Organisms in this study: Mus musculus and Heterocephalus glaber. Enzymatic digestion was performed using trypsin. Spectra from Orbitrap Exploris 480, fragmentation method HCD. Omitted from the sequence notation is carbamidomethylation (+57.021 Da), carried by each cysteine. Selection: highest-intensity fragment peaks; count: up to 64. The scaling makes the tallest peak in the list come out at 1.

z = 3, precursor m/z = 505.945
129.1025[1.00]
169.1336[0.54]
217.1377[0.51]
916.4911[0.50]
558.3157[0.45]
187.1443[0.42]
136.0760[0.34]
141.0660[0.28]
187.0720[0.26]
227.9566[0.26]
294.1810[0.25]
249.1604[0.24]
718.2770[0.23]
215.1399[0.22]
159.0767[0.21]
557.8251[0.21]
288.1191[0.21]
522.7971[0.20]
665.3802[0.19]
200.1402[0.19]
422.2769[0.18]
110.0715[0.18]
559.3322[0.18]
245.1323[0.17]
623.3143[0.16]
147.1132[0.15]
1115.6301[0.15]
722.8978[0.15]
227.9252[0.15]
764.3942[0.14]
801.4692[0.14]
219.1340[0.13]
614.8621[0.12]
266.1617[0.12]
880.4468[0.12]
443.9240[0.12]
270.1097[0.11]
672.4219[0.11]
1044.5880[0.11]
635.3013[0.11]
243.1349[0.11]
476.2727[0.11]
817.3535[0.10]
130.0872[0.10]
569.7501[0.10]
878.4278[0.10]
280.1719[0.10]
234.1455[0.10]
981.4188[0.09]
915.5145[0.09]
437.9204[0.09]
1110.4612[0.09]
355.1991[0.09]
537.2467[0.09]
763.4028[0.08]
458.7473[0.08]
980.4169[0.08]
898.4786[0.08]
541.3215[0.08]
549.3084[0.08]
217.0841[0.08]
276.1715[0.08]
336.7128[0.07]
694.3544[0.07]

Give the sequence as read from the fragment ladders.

The precursor at m/z 505.945 with charge 3+ has a neutral mass of 1514.813 Da.

y ladder as read from the C-terminus, with water plus a proton (19.018) as the base:
y1 147.1132: +128.0954 = K
y2 294.1810: +147.0678 = F
y3 422.2769: +128.0959 = K
y4 559.3322: +137.0553 = H
y5 672.4219: +113.0897 = L/I
y6 801.4692: +129.0473 = E
y7 916.4911: +115.0219 = a mass that would fit D
y8 1044.5880: +128.0969 = K
y9 1115.6301: +71.0421 = A
From: last y ion; to: whole peptide (MH+); difference: 400.19 = a gap that this step does not resolve

Series: b; read from: N-terminus; start: a proton (1.007):
b(n) 187.0720: +186.0647 = tentatively W, or A + D, or E + G, order unknown
b(n) 288.1191: +101.0471 = T

b 288.1191 plus y 1115.6301 differs from the neutral mass plus two protons by 113.08 = L/I

These steps get as far as <186.0647>TLAK<115.0219>ELHKFK, leaving the gaps open. Leu and Ile weigh the same, so both are written L.

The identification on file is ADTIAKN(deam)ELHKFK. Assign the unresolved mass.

- AD: calculated 186.064, observed 186.0647
- N(deam): calculated 115.027, observed 115.0219
Whole peptide: calculated 1514.809 Da, measured 1514.813.

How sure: 0.99
What each peak is:
immonium H: 110.0715
y1-H2O: 129.1025
y1-NH3: 130.0872
y1: 147.1132
a2: 159.0767
b2: 187.0720
b3-H2O: 270.1097
y2-H2O: 276.1715
y4^2: 280.1719
b3: 288.1191
y2: 294.1810
y5^2: 336.7128
y3: 422.2769
y11^3: 443.9240
y7^2: 458.7473
y8^2: 522.7971
y9-H2O^2: 549.3084
y9^2: 558.3157
y4: 559.3322
y10^2: 614.8621
y11^2: 665.3802
y5: 672.4219
y12^2: 722.8978
y6: 801.4692
y7-H2O: 898.4786
y7: 916.4911
y8: 1044.5880
y9: 1115.6301